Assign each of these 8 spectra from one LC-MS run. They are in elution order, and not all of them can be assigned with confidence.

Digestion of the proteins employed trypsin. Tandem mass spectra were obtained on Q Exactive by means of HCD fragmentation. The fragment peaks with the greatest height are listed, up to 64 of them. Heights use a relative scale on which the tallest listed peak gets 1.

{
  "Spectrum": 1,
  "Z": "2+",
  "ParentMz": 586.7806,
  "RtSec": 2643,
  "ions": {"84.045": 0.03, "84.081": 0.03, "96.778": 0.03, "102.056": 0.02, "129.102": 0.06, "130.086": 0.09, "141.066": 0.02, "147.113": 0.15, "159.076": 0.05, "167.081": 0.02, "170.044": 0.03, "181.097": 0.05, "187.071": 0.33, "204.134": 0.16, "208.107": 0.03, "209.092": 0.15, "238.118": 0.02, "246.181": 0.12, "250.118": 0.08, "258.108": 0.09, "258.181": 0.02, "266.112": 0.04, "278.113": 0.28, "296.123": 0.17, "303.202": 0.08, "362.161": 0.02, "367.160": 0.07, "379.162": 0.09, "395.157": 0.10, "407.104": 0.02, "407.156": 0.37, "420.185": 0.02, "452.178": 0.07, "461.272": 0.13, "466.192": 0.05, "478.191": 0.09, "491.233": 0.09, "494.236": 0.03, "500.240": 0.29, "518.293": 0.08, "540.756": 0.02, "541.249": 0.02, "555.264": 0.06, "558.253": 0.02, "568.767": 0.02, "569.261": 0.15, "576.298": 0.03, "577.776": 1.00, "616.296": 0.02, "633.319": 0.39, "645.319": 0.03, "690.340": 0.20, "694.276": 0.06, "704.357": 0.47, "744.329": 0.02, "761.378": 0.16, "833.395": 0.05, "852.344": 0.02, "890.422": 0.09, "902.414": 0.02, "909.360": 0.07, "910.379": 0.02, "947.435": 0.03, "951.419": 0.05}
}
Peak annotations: 147.113 y1 +K; 246.181 y2 +V; 461.272 y4 +SQ; 576.298 y5 +D; 633.319 y6 +G; 704.357 y7 +A; 833.395 y8 +E; 890.422 y9 +G; 494.236 y10++ +P; 129.102 y1-H2O; 130.086 y1-NH3; 616.296 y6-NH3; 266.112 b2-NH3; 452.178 b4-NH3; 694.276 b7-H2O; 909.360 b9-H2O; 577.776 prec-H2O++; 159.076 int GE-CO; 187.071 int GE; 258.108 int GEA; 84.045 imm. E-H2O; 84.081 imm. K-NH3; 102.056 imm. E
Possible sequences: {"(cam)-QPGEAGDSQVK": "35%", "QPGE(cam)AGDSQVK": "25%", "QPGEAGD(cam)SQVK": "10%"}

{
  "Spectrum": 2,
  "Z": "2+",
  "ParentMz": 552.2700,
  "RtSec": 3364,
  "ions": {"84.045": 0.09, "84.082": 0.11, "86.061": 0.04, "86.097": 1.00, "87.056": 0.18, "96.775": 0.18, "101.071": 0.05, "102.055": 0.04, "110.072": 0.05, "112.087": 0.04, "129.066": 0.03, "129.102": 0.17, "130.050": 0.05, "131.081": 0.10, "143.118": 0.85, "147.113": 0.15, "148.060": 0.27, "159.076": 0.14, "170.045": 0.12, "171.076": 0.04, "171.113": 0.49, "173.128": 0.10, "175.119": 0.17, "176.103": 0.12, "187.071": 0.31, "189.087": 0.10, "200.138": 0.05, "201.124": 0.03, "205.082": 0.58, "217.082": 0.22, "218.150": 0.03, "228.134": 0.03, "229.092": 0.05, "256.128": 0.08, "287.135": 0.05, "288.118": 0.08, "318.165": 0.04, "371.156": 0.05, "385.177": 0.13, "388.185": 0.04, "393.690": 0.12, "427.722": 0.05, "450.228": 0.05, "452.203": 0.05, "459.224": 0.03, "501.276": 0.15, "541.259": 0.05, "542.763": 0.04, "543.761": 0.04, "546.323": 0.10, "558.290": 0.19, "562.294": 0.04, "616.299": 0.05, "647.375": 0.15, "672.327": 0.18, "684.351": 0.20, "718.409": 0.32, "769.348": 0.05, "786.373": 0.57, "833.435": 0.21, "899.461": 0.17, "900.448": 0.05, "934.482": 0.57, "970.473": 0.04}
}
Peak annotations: 148.060 y1 +E; 205.082 y2 +G; 318.165 y3 +I; 388.185 b3 +(cam)-SKD; 459.224 b4 +A; 558.290 b5 +V; 672.327 b6 +N; 786.373 b7 +N; 393.690 b7++; 899.461 b8 +I; 450.228 b8++; 130.050 y1-H2O; 187.071 y2-H2O; 256.128 b2-NH3; 371.156 b3-NH3; 541.259 b5-NH3; 769.348 b7-NH3; 385.177 b7-NH3++; 543.761 prec-NH3++; 143.118 int AV-CO; 171.113 int AV; 200.138 int NI-CO; 228.134 int NI; 229.092 int NN; 84.045 imm. E-H2O; 84.082 imm. K-NH3; 86.097 imm. L/I; 87.056 imm. N; 102.055 imm. E
Possible sequences: {"(cam)-SKDAVNNIGE": "30%", "SK(cam)DAVNNIGE": "30%", "SKD(cam)AVNNIGE": "10%"}

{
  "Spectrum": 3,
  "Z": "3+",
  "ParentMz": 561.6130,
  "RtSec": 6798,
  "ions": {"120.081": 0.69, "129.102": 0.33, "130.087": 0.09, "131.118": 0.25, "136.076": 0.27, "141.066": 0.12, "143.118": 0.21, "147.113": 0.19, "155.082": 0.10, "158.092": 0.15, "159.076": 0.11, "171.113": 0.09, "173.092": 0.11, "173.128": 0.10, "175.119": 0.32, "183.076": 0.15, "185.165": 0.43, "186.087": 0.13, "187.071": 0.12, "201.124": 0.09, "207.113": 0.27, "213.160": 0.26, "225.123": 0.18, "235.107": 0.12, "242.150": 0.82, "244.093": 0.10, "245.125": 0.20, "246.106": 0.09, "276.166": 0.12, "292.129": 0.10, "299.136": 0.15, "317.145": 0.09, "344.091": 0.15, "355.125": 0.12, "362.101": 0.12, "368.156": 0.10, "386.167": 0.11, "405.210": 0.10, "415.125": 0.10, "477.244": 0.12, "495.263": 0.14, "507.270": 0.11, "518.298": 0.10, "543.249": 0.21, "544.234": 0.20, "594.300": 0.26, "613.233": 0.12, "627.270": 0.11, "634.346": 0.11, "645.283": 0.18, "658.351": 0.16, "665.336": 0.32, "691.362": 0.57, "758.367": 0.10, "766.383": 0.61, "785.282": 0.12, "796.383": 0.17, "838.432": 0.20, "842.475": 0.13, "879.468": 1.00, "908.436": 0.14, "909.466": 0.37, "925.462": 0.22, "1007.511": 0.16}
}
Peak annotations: 147.113 y1 +K; 634.346 y6; 691.362 y7 +G; 838.432 y8 +F; 925.462 y9 +S; 645.283 b6; 758.367 b7 +I; 129.102 y1-H2O; 130.087 y1-NH3; 908.436 y9-NH3; 627.270 b6-H2O; 120.081 imm. F
Possible sequences: {"(cam)-GKAEDSISFGADSTLK": "20%", "GK(cam)AEDSISFGADSTLK": "5%", "GKAED(cam)SISFGADSTLK": "5%", "GKAE(cam)DSISFGADSTLK": "5%"}

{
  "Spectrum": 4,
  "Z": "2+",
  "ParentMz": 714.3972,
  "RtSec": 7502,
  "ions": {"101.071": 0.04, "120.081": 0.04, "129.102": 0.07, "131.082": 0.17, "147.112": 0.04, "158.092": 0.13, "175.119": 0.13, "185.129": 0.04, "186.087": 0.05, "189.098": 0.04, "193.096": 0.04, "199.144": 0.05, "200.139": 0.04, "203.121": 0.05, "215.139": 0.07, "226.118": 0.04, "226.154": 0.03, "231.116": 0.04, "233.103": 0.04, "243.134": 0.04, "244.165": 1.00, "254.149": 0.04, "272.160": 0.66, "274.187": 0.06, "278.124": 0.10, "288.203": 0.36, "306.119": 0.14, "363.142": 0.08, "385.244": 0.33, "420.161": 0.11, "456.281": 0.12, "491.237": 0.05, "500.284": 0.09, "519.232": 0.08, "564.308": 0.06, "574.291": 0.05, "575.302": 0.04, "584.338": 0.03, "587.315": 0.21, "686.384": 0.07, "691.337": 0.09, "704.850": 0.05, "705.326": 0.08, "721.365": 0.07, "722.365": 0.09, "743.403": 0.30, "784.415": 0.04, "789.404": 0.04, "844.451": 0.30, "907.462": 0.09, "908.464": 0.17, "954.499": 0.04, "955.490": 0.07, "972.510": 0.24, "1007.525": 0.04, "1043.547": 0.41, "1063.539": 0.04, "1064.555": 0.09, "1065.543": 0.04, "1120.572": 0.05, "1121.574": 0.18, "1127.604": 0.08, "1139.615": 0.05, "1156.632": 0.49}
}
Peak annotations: 175.119 y1 +R; 288.203 y2 +I; 500.284 y4 +PD; 587.315 y5 +S; 686.384 y6 +V; 743.403 y7 +G; 844.451 y8 +T; 972.510 y9 +Q; 1043.547 y10 +A; 1156.632 y11 +L; 272.160 b2 +(cam)-TI; 385.244 b3 +L; 456.281 b4 +A; 584.338 b5 +Q; 158.092 y1-NH3; 954.499 y9-H2O; 955.490 y9-NH3; 254.149 b2-H2O; 131.082 a1; 244.165 a2; 185.129 int LA; 101.071 imm. Q
Possible sequences: {"(cam)-TILAQTGVSPDIR": "55%"}

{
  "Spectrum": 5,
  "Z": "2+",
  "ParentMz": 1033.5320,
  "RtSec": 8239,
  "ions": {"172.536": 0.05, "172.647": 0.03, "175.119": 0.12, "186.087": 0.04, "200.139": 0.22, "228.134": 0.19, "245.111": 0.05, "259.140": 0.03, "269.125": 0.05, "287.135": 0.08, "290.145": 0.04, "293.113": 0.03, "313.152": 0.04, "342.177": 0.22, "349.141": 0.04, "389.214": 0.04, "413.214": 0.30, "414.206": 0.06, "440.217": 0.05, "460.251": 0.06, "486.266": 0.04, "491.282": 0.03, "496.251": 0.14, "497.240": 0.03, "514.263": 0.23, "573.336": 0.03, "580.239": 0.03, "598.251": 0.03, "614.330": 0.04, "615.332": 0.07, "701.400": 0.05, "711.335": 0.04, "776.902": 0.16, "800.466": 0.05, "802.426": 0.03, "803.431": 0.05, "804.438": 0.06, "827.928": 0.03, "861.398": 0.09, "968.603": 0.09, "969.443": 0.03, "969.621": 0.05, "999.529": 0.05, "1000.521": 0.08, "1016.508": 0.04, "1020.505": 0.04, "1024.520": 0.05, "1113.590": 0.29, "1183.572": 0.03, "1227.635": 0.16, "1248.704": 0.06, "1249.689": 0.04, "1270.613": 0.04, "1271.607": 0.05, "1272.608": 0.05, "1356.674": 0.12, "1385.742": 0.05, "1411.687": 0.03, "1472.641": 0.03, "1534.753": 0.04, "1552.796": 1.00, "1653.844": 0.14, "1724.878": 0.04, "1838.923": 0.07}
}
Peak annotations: 175.119 y1 +R; 290.145 y2 +D; 389.214 y3 +V; 460.251 y4 +A; 573.336 y5 +L; 701.400 y6 +Q; 800.466 y7 +V; 1113.590 y10 +PSE; 1227.635 y11 +N; 1356.674 y12 +E; 1552.796 y14 +PV; 776.902 y14++; 1653.844 y15 +T; 1724.878 y16 +A; 1838.923 y17 +N; 228.134 b2 +(cam)-AV; 342.177 b3 +N; 413.214 b4 +A; 514.263 b5 +T; 496.251 b5-H2O; 497.240 b5-NH3; 200.139 a2; 486.266 a5; 1024.520 prec-H2O++; 186.087 int NA; 269.125 int NAT-H2O; 287.135 int NAT; 440.217 int PVEN
Possible sequences: {"(cam)-AVNATPVENPSEVQLAVDR": "70%"}

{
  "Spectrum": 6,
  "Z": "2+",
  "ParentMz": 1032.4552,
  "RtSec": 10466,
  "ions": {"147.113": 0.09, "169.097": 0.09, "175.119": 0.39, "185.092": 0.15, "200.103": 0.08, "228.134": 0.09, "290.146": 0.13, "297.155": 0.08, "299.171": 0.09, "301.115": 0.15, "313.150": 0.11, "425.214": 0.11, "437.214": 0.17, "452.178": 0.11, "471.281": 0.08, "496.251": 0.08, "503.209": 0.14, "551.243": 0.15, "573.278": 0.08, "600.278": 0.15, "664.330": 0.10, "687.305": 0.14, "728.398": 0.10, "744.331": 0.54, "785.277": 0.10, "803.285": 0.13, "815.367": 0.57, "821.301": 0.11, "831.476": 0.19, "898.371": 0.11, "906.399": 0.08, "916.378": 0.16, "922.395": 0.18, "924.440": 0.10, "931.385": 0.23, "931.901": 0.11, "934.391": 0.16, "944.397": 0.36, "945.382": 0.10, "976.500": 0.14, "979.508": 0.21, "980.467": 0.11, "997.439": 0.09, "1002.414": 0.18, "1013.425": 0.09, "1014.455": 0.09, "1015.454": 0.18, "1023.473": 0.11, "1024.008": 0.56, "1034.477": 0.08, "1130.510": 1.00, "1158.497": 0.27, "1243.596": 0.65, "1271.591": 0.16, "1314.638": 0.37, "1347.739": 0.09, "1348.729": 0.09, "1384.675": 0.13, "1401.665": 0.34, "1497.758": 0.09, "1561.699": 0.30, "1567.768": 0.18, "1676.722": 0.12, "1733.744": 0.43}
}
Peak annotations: 175.119 y1 +R; 290.146 y2 +D; 437.214 y3 +F; 600.278 y4 +Y; 687.305 y5 +S; 744.331 y6 +G; 815.367 y7 +A; 1130.510 y10 +VSE; 1243.596 y11 +L; 1314.638 y12 +A; 1401.665 y13 +S; 1561.699 y14 +C(cam); 1676.722 y15 +D; 1733.744 y16 +G; 503.209 b5; 821.301 b8 +C(cam)SA; 934.391 b9 +L; 1013.425 y9-H2O; 922.395 y17-H2O++; 185.092 b2-H2O; 313.150 b3-H2O; 916.378 b9-H2O; 1015.454 b10-H2O; 906.399 a9; 301.115 int QGD
Possible sequences: {"TTQGDC(cam)SALVSEAGSYFDR": "99%"}
Cleavages seen: 14 of 18 | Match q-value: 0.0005 | Peptide ends: one end was not made by the enzyme

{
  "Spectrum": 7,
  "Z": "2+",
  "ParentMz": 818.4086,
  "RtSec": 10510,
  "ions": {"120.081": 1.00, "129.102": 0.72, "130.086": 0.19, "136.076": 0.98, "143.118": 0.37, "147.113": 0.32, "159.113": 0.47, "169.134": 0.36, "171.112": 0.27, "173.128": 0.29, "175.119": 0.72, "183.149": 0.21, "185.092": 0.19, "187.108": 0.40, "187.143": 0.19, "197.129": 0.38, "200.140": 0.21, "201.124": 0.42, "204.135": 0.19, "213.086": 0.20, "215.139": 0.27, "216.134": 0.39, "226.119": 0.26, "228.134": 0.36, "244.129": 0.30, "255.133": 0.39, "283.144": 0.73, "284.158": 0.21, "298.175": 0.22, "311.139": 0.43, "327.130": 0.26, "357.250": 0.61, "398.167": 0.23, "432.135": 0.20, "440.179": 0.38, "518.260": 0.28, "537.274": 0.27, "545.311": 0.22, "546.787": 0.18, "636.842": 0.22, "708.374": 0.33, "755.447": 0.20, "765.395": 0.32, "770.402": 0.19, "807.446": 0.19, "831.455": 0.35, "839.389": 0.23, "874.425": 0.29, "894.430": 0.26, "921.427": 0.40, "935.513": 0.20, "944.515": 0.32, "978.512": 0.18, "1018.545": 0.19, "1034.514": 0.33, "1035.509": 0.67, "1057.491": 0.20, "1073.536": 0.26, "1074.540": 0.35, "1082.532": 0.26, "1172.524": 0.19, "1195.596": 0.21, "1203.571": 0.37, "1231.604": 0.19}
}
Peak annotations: 147.113 y1 +K; 357.250 y3 +PL; 545.311 y5 +GM; 708.374 y6 +Y; 807.446 y7 +V; 1082.532 y9 +M(ox)Q; 311.139 b2 +FY; 440.179 b3 +E; 129.102 y1-H2O; 130.086 y1-NH3; 283.144 a2; 120.081 imm. F; 136.076 imm. Y
Possible sequences: {"FYEIM(ox)QVYGMPLK isolated at M+1": "90%"}
Cleavages seen: 8 of 12 | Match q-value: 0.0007

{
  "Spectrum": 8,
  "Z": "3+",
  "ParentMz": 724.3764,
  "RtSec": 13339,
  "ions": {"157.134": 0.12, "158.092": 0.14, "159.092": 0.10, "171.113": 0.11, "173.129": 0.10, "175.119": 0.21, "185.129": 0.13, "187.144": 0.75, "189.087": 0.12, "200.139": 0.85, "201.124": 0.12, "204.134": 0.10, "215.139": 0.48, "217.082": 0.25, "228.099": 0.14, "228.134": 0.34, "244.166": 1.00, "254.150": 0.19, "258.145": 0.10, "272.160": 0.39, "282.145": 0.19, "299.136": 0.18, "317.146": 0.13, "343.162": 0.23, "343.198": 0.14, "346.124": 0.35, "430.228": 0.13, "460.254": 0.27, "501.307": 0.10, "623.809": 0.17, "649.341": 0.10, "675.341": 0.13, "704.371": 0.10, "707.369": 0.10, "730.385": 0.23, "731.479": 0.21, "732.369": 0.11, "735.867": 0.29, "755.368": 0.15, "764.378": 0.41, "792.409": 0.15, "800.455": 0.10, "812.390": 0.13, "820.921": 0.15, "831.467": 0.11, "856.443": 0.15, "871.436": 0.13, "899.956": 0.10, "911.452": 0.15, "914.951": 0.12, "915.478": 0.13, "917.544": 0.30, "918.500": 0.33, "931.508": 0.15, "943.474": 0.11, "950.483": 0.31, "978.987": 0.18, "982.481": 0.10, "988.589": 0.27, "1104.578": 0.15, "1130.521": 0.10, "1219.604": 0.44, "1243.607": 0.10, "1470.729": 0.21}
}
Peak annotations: no ion series assigned
Possible sequences: none found